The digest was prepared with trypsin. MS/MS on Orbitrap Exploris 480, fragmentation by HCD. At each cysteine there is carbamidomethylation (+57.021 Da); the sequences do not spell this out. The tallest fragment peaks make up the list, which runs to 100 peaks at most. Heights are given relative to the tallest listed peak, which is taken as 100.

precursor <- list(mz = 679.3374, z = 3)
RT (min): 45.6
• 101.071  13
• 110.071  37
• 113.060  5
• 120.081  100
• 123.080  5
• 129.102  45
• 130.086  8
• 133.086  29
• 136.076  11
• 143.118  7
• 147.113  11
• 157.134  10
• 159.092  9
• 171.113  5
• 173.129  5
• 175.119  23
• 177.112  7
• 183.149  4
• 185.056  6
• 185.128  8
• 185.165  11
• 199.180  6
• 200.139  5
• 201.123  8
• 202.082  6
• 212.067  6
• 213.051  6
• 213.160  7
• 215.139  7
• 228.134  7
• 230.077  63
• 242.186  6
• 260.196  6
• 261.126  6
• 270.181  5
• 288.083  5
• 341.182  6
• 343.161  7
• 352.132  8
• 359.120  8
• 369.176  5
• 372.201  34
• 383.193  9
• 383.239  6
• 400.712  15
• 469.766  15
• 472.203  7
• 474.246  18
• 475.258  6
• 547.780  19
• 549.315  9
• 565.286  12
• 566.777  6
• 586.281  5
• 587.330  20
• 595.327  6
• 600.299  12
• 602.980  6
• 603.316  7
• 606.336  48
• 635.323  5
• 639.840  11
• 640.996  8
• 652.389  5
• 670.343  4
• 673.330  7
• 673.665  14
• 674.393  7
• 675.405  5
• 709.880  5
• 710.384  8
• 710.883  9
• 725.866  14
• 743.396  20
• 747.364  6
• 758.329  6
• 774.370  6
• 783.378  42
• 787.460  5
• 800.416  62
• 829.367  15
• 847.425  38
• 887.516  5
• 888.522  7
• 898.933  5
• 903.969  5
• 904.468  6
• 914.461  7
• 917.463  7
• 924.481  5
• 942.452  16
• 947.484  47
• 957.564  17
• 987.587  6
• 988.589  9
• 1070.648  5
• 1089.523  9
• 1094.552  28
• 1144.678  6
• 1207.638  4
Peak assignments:
m/z 175.119: y1 +R
m/z 549.315: y4 +FNI
m/z 606.336: y5 +G
m/z 743.396: y6 +H
m/z 372.201: y6++
m/z 800.416: y7 +G
m/z 400.712: y7++
m/z 947.484: y8 +F
m/z 474.246: y8++
m/z 1094.552: y9 +F
m/z 547.780: y9++
m/z 1207.638: y10 +L
m/z 639.840: y11++ +A
m/z 725.866: y13++ +GD
m/z 783.378: y14++ +D
m/z 847.425: y15++ +K
m/z 565.286: y15+++
m/z 903.969: y16++ +L
m/z 602.980: y16+++
m/z 640.996: y17+++ +N
m/z 230.077: b2 +DN
m/z 343.161: b3 +L
m/z 586.281: b5 +KD
m/z 758.329: b7 +GD
m/z 829.367: b8 +A
m/z 942.452: b9 +L
m/z 1089.523: b10 +F
m/z 774.370: y14-H2O++
m/z 212.067: b2-H2O
m/z 213.051: b2-NH3
m/z 202.082: a2
m/z 914.461: a9
m/z 673.330: precursor-H2O+++
m/z 673.665: precursor-NH3+++
m/z 157.134: int AL-CO
m/z 185.128: int AL
m/z 200.139: int NL-CO
m/z 228.134: int NL
m/z 242.186: int LK
m/z 288.083: int DGD
m/z 359.120: int DGDA
m/z 110.071: immonium H
m/z 120.081: immonium F
m/z 603.316: y16+++ 13C
m/z 904.468: y16++ 13C
Candidates: {"DNLKDGDALFFGHGFNIR": "secure"}
Modifications: none
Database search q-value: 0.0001
Protein match: Ketol-acid reductoisomerase (NADP(+)) (ilvC, A0A2A2UH05)
Neutral mass: 2034.990 Da
Order not shown by the fragments: G6-D7, F15-I17